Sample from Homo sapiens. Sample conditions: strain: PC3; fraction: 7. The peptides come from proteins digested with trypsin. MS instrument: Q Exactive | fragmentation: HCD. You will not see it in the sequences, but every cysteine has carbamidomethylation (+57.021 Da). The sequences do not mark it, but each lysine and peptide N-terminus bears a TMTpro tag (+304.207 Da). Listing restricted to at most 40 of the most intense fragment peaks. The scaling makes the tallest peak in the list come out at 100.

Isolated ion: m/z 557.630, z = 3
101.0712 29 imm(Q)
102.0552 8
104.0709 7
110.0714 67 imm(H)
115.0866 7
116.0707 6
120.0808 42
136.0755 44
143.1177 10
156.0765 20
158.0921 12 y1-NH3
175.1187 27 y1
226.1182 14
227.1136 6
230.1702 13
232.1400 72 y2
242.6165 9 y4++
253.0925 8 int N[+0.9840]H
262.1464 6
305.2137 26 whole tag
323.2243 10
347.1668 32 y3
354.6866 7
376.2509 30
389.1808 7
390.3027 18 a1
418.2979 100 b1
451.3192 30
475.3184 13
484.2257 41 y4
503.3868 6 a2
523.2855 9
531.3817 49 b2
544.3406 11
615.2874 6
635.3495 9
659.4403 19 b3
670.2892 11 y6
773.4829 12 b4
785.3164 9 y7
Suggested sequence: LIQNLDAN[+0.9840]HDGR (confidence 0.98)
Mods: deamidation on N8
Elemental formula: C64[13C]7H116N20[15N]2O24
Calculated monoisotopic mass: 1669.8708 Da
Matched intensity: 63%
Bonds covered: 10 of 11
Protein match: Protein S100-A16 (S100A16, Q96FQ6)
Position in protein: 62-73
Taxon: Homo sapiens
Residues whose order the peaks leave open: A7-N8